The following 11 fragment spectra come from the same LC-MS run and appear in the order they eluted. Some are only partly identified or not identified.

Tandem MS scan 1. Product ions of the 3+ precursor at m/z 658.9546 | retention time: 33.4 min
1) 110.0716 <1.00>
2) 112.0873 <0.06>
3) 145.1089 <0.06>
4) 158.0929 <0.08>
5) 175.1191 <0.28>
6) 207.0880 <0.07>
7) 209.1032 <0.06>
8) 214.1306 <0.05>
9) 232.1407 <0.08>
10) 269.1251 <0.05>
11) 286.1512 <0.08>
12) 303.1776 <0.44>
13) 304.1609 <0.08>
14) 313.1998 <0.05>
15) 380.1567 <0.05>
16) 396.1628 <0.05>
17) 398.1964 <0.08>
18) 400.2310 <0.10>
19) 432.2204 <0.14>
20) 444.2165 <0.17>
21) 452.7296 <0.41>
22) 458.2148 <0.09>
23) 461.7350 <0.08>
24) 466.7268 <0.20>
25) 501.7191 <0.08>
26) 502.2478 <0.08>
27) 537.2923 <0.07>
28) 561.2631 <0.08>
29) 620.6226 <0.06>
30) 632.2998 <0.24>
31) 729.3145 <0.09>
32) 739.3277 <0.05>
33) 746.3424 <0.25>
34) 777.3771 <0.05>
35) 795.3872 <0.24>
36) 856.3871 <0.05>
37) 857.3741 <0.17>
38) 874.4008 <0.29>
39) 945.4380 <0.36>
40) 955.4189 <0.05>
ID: (itraq4)-SVS(ph)HGSNHAQNAEEQR
Match probability: 0.55
Could also be: (itraq4)-S(ph)VSHGSNHAQNAEEQR 0.40
Precursor neutral mass: 1973.842 Da
Annotated peaks, assuming the first: y1 175.1191; y2 303.1776; y3 432.2204; y4 561.2631; y5 632.2998; y6 746.3424; y7 874.4008; y8 945.4380; y13 2+ 739.3277; b1 232.1407; y1-NH3 158.0929; y2-NH3 286.1512; y6-NH3 729.3145; y7-H2O 856.3871; y7-NH3 857.3741; b2-H2O 313.1998; b3-H3PO4 400.2310; b4-H3PO4 537.2923; b7-H3PO4 795.3872; b7-H3PO4 2+ 398.1964; b8-H3PO4 2+ 466.7268; b9-H3PO4 2+ 502.2478; internal-HA 209.1032; internal-HGSN 396.1628; imm(H) 110.0716; imm(R-NH3) 112.0873; intact tag 145.1089

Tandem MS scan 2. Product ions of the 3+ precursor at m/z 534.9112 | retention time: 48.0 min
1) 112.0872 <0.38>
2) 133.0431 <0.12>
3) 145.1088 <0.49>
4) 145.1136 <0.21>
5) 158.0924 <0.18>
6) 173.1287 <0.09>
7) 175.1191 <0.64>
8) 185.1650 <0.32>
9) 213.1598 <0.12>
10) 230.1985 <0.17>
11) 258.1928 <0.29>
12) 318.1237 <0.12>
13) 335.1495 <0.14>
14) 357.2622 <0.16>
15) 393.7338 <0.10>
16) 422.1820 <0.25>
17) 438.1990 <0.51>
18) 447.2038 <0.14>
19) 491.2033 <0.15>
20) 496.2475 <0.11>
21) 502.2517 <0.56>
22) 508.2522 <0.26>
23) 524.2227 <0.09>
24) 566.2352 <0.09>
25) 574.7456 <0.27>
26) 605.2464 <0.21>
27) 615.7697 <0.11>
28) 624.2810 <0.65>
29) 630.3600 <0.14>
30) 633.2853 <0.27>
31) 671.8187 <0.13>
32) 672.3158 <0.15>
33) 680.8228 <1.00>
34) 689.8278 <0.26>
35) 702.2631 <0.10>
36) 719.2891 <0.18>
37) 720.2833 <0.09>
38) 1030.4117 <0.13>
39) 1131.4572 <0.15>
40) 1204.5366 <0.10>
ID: (itraq4)-LVTGDRNNS(ph)SC(cam)R
Match probability: 0.90
Could also be: (itraq4)-LVTGDRNNSS(ph)C(cam)R 0.10
Precursor neutral mass: 1601.712 Da
Annotated peaks, assuming the first: y1 175.1191; y2 335.1495; y3 422.1820; b1 258.1928; b2 357.2622; b5 630.3600; b6 2+ 393.7338; y1-NH3 158.0924; y2-NH3 318.1237; y4-H3PO4 491.2033; y5-H3PO4 605.2464; y6-H3PO4 719.2891; y7-H3PO4 2+ 438.1990; y9-H3PO4 2+ 524.2227; y10-H3PO4 2+ 574.7456; y11-H3PO4 2+ 624.2810; a1 230.1985; precursor-H3PO4 3+ 502.2517; imm(R-NH3) 112.0872; imm(C(cam)) 133.0431; intact tag 145.1088

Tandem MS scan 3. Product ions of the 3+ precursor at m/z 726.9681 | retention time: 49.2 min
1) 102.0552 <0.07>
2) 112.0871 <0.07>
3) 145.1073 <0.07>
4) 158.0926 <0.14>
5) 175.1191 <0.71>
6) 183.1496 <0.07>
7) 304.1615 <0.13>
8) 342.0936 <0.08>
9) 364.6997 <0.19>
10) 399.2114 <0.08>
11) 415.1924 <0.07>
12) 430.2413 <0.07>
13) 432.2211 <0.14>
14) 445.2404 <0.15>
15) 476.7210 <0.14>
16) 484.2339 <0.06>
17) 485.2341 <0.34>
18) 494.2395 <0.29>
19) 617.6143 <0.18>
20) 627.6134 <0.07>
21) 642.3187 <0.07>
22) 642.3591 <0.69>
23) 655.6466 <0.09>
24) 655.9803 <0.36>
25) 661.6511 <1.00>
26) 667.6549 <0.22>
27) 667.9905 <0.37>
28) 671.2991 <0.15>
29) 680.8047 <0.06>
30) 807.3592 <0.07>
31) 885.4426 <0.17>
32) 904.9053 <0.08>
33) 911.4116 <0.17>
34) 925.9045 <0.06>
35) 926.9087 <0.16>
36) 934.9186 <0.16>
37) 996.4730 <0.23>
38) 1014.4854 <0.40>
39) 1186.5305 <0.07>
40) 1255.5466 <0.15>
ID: (itraq4)-S(ph)RSRDS(ph)GDENEPIQER
Match probability: 0.70
Could also be: (itraq4)-SRS(ph)RDS(ph)GDENEPIQER 0.25
Precursor neutral mass: 2177.882 Da
Annotated peaks, assuming the first: y1 175.1191; y2 304.1615; y3 432.2211; y5 642.3591; y7 885.4426; y8 1014.4854; y10 1186.5305; y1-NH3 158.0926; y3-NH3 415.1924; y8-H2O 996.4730; y11-H3PO4 1255.5466; y14-H3PO4 2+ 807.3592; b5-H3PO4 2+ 364.6997; imm(E) 102.0552; imm(R-NH3) 112.0871

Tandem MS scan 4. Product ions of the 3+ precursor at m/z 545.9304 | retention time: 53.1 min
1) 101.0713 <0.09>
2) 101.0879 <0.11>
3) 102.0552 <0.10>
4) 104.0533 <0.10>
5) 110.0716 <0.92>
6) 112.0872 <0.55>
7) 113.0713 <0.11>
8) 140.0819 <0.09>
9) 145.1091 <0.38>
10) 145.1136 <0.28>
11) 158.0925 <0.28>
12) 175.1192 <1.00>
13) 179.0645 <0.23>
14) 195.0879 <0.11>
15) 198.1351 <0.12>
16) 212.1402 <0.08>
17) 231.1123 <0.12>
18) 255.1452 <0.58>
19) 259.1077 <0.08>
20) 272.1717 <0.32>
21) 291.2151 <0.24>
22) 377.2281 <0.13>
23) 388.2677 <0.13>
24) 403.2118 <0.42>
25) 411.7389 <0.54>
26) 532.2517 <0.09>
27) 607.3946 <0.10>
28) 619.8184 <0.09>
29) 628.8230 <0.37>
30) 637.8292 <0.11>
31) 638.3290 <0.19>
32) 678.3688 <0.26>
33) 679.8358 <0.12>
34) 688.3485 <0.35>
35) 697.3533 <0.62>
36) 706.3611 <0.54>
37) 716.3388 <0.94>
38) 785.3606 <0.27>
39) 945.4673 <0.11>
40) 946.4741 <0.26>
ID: (itraq4)-HTTLRS(ph)PSEMPR
Match probability: 0.99
Precursor neutral mass: 1634.769 Da
Annotated peaks: y1 175.1192; y2 272.1717; y3 403.2118; y4 532.2517; y6 716.3388; b5 2+ 377.2281; y1-NH3 158.0925; y2-NH3 255.1452; y7-H3PO4 785.3606; y11-H3PO4 2+ 628.8230; b6-H3PO4 2+ 411.7389; imm(E) 102.0552; imm(M) 104.0533; imm(H) 110.0716; imm(R-NH3) 112.0872; intact tag 145.1091

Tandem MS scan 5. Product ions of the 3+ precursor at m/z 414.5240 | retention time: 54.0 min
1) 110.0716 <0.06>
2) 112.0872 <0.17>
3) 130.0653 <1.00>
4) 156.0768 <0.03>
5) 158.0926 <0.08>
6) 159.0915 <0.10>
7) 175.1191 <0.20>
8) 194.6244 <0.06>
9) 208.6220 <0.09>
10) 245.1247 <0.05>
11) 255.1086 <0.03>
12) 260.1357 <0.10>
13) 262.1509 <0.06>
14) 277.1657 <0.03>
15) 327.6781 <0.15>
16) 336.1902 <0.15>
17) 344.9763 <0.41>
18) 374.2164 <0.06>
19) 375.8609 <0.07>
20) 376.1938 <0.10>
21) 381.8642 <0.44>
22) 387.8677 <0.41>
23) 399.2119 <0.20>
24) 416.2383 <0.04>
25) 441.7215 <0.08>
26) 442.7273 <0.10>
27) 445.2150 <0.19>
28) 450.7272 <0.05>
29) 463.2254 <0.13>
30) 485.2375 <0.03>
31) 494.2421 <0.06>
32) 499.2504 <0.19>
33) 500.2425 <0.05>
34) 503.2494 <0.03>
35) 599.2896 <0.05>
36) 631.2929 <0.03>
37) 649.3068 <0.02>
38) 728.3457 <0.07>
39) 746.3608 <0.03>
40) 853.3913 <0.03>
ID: (itraq4)-DRPWS(ph)NSR
Match probability: 0.99
Precursor neutral mass: 1240.550 Da
Annotated peaks: y1 175.1191; y2 262.1509; y3 376.1938; b1 260.1357; b2 416.2383; b2 2+ 208.6220; y1-NH3 158.0926; y2-NH3 245.1247; y4-H3PO4 445.2150; y5-H3PO4 631.2929; y6-H3PO4 728.3457; y7-H3PO4 2+ 442.7273; b2-NH3 399.2119; b6-H3PO4 2+ 441.7215; b7-H3PO4 2+ 485.2375; precursor-H3PO4 3+ 381.8642; imm(R-NH3) 112.0872; imm(W) 159.0915

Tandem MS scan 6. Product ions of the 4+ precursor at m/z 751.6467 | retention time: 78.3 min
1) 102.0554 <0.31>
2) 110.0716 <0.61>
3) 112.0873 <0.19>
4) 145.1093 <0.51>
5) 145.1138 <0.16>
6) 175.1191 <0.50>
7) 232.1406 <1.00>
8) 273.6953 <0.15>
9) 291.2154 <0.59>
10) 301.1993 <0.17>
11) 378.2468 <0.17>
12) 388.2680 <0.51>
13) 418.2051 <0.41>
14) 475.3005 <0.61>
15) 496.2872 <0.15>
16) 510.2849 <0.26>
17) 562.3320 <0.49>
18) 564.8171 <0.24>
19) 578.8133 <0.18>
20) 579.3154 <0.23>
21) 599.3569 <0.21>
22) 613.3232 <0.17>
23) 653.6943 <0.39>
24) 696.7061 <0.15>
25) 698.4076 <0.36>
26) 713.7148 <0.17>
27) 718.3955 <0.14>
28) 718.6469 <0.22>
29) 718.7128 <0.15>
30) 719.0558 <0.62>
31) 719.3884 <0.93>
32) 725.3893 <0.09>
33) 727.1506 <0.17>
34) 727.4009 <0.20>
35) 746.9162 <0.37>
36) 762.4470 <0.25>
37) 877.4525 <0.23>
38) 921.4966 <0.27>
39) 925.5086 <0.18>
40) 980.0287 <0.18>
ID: (itraq4)-SADSELK(itraq4)HS(ph)TPSPTK(itraq4)YSLSPSK(itraq4)
Match probability: 0.50
Could also be: (itraq4)-SADSELK(itraq4)HSTPS(ph)PTK(itraq4)YSLSPSK(itraq4) 0.30; (itraq4)-SADSELK(itraq4)HST(ph)PSPTK(itraq4)YSLSPSK(itraq4) 0.10
Precursor neutral mass: 3002.558 Da
Annotated peaks, assuming the first: y1 291.2154; y2 378.2468; y3 475.3005; y4 562.3320; y6 762.4470; y7 925.5086; y8 2+ 599.3569; y10 2+ 698.4076; b1 232.1406; b3 418.2051; b7 2+ 510.2849; b8 2+ 578.8133; b9-H3PO4 2+ 613.3232; precursor-H3PO4 4+ 727.1506; imm(E) 102.0554; imm(H) 110.0716; intact tag 145.1093; b8 2+ isotope 579.3154; precursor-H3PO4 4+ isotope 727.4009

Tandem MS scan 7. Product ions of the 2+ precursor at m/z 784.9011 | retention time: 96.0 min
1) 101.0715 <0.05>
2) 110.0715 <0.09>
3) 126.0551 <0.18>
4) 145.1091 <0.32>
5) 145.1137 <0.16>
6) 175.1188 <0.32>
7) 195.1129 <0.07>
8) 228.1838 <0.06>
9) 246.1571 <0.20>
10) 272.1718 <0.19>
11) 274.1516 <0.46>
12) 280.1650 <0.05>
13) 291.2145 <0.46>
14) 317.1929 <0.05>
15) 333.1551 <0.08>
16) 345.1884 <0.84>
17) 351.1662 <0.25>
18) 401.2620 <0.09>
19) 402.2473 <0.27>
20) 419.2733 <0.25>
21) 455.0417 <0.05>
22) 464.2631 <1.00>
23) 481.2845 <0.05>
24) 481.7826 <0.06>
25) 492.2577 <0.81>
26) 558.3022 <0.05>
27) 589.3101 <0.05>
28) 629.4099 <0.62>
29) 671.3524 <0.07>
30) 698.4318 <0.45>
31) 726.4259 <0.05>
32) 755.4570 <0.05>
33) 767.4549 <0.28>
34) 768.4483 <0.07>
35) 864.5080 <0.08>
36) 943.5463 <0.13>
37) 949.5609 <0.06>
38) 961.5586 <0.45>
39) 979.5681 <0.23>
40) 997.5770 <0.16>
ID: (itraq4)-EAFPPSS(ph)PLQK(itraq4)
Match probability: 0.90
Could also be: (itraq4)-EAFPPS(ph)SPLQK(itraq4) 0.05
Precursor neutral mass: 1567.788 Da
Annotated peaks, assuming the first: y1 291.2145; y2 419.2733; y4 629.4099; b1 274.1516; b2 345.1884; b3 492.2577; b4 589.3101; y2-H2O 401.2620; y2-NH3 402.2473; y5-H3PO4 698.4318; y8-H3PO4 979.5681; a1 246.1571; a2 317.1929; a3 464.2631; internal-PP 195.1129; imm(Q) 101.0715; intact tag 145.1091

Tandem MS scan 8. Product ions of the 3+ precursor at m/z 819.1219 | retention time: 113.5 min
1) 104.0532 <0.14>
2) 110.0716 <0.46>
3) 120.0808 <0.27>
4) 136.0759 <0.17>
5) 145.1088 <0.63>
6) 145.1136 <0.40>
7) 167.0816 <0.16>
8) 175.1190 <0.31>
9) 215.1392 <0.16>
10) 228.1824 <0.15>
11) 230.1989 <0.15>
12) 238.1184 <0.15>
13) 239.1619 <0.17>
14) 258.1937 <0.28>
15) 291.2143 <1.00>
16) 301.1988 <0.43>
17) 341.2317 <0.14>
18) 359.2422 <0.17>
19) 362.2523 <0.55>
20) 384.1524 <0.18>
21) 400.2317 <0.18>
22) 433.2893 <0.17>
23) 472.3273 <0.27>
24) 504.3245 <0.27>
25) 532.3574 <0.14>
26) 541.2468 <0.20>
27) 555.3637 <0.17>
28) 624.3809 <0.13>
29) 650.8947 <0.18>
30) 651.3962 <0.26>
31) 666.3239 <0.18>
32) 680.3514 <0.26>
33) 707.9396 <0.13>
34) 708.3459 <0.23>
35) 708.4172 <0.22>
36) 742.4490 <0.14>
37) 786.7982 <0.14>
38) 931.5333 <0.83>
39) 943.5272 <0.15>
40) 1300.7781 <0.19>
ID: (itraq4)-LTLT(ph)SSQSLPK(itraq4)PSSQGLAK(itraq4)
Match probability: 0.50
Could also be: (itraq4)-LTLTS(ph)SQSLPK(itraq4)PSSQGLAK(itraq4) 0.25; (itraq4)-LTLTSS(ph)QSLPK(itraq4)PSSQGLAK(itraq4) 0.15
Precursor neutral mass: 2454.344 Da
Annotated peaks, assuming the first: y1 291.2143; y2 362.2523; y4 532.3574; y8 931.5333; y10 1300.7781; y10 2+ 650.8947; b1 258.1937; b2 359.2422; b3 472.3273; y16-H3PO4 2+ 943.5272; b2-H2O 341.2317; b4-H3PO4 555.3637; a1 230.1989; internal-TL 215.1392; intact tag 145.1088; y10 2+ isotope 651.3962

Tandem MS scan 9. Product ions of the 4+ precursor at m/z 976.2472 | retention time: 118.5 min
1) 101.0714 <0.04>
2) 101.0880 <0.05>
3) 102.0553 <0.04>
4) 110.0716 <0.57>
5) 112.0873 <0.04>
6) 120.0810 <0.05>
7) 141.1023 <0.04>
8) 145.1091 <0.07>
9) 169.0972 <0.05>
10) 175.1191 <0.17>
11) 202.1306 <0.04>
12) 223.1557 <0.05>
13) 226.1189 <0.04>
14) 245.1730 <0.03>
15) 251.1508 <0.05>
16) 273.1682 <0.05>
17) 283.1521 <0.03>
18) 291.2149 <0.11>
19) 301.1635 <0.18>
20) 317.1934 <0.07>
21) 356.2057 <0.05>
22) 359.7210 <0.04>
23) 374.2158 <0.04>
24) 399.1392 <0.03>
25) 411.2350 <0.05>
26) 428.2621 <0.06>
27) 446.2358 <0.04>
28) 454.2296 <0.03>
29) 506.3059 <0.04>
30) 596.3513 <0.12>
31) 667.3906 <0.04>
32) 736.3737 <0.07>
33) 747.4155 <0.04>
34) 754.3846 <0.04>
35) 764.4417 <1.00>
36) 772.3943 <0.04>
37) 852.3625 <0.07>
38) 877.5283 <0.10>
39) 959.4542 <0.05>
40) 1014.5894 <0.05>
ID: (itraq4)-SS(ph)PQLDPLRK(itraq4)S(ph)PTM(ox)EQAVQTASAHLPAPAPVGR
Match probability: 0.40
Could also be: (itraq4)-SS(ph)PQLDPLRK(itraq4)SPTM(ox)EQAVQTAS(ph)AHLPAPAPVGR 0.15; (itraq4)-S(ph)SPQLDPLRK(itraq4)S(ph)PTM(ox)EQAVQTASAHLPAPAPVGR 0.10; (itraq4)-SS(ph)PQLDPLRK(itraq4)SPTM(ox)EQAVQT(ph)ASAHLPAPAPVGR 0.10
Precursor neutral mass: 3900.960 Da
Annotated peaks, assuming the first: y1 175.1191; y4 428.2621; y6 596.3513; y7 667.3906; y8 764.4417; y9 877.5283; y10 1014.5894; b2 399.1392; b6 852.3625; y4-NH3 411.2350; y8-NH3 747.4155; y8-NH3 2+ 374.2158; b2-H3PO4 301.1635; b6-H3PO4 754.3846; internal-PA-CO 141.1023; internal-PA 169.0972; internal-HL-CO 223.1557; internal-PQ 226.1189; internal-HL 251.1508; internal-PQLD 454.2296; imm(Q) 101.0714; imm(E) 102.0553; imm(H) 110.0716; imm(R-NH3) 112.0873; intact tag 145.1091

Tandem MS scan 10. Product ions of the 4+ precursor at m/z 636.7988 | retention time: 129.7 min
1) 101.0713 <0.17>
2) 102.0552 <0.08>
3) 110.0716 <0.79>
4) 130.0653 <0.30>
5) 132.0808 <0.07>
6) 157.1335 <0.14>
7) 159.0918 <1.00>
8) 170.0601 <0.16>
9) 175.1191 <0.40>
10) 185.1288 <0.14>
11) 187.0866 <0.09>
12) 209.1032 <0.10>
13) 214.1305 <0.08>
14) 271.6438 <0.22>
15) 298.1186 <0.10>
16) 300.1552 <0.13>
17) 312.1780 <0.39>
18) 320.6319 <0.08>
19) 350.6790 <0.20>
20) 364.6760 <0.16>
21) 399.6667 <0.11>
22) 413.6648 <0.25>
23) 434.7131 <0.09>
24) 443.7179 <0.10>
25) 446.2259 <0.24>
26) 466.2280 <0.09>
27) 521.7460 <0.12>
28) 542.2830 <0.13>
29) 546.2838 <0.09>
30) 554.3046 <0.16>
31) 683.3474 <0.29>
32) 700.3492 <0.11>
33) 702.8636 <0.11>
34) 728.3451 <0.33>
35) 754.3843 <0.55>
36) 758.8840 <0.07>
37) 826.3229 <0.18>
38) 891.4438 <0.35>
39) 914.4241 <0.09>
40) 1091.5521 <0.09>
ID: (itraq4)-RGS(ph)DGEWQALESLHAELEHR
Match probability: 0.99
Precursor neutral mass: 2543.166 Da
Annotated peaks: y1 175.1191; y2 312.1780; y4 554.3046; y5 683.3474; y6 754.3843; y7 891.4438; y7 2+ 446.2259; y9 1091.5521; y9 2+ 546.2838; y12 2+ 702.8636; b4 2+ 320.6319; b6 826.3229; b6 2+ 413.6648; b3-H3PO4 2+ 214.1305; b4-H3PO4 542.2830; b4-H3PO4 2+ 271.6438; b5-H3PO4 2+ 300.1552; b6-H3PO4 728.3451; b6-H3PO4 2+ 364.6760; b7-H3PO4 914.4241; b8-H3PO4 2+ 521.7460; internal-AL-CO 157.1335; internal-AL 185.1288; internal-HA 209.1032; imm(Q) 101.0713; imm(E) 102.0552; imm(H) 110.0716; imm(W) 159.0918

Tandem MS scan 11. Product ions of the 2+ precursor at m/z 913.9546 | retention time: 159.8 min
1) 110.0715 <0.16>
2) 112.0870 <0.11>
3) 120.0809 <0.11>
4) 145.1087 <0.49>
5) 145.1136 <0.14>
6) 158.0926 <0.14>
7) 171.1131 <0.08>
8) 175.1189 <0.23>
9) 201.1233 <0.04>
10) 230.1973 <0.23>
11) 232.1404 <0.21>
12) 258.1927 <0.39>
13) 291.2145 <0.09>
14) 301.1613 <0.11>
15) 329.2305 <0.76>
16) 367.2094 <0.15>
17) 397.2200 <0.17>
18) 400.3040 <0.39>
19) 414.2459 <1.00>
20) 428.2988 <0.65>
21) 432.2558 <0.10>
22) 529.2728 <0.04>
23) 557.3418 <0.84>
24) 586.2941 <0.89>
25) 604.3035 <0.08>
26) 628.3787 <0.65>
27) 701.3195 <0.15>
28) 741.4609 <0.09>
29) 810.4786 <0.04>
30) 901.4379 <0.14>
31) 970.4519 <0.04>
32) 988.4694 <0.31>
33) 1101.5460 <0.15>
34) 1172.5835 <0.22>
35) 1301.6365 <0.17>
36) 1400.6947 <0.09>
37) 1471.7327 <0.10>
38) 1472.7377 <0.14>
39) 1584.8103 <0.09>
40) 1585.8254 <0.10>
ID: (itraq4)-LAVEALSSLDGDLS(ph)GR
Match probability: 0.99
Precursor neutral mass: 1825.895 Da
Annotated peaks: y1 175.1189; y2 232.1404; b1 258.1927; b2 329.2305; b3 428.2988; b4 557.3418; b5 628.3787; b6 741.4609; y1-NH3 158.0926; y3-H3PO4 301.1613; y4-H3PO4 414.2459; y5-H3PO4 529.2728; y6-H3PO4 586.2941; y7-H3PO4 701.3195; y9-H3PO4 901.4379; y10-H3PO4 988.4694; y11-H3PO4 1101.5460; y12-H3PO4 1172.5835; y13-H3PO4 1301.6365; y14-H3PO4 1400.6947; y15-H3PO4 1471.7327; b7-H2O 810.4786; a1 230.1973; a3 400.3040; internal-AV 171.1131; internal-LS 201.1233; imm(R-NH3) 112.0870; intact tag 145.1087; y15-H3PO4 isotope 1472.7377

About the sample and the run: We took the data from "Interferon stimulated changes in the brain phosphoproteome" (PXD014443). Organism(s): Mus musculus. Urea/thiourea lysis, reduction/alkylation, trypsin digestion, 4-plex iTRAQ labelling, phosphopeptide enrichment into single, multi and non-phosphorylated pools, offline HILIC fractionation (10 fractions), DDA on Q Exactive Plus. Experimental condition: material: primary astrocytes; extract: singly phosphorylated peptides; fraction: 2. Digestion enzyme: trypsin.